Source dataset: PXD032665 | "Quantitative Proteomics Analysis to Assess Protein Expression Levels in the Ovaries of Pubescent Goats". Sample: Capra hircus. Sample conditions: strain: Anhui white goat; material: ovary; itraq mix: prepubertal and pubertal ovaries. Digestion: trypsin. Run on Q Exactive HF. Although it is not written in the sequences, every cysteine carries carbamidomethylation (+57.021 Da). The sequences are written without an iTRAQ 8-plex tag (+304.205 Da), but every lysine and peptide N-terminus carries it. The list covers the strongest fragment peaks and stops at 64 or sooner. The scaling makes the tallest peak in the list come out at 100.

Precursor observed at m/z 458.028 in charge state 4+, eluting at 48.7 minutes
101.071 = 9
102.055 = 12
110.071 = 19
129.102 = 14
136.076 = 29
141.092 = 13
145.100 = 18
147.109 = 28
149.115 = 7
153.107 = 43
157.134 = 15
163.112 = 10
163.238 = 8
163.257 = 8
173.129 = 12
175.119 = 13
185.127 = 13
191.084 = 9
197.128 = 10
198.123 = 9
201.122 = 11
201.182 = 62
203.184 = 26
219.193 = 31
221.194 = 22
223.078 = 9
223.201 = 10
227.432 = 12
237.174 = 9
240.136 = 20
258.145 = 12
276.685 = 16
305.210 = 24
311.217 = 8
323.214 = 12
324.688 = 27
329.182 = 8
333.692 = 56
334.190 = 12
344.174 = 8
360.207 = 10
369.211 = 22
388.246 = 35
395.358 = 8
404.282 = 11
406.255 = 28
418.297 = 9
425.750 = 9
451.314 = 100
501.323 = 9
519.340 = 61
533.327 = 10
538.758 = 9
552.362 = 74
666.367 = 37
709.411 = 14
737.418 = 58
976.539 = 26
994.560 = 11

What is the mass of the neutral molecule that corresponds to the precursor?
Applying (m/z − 1.00728) × 4 yields 1828.083 Da.

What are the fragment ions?
- 258.145: internal LGS
- 276.685: y2^2
- 305.210: whole tag
- 329.182: internal ALGS
- 406.255: b1
- 451.314: y1
- 501.323: b2-H2O
- 519.340: b2
- 552.362: y2
- 666.367: b3
- 737.418: b4
- 976.539: b7-H2O
- 994.560: b7

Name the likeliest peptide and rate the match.
TLM(ox)ALGSLAVTK (high, 99%)

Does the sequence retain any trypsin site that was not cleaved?
No missed cleavages.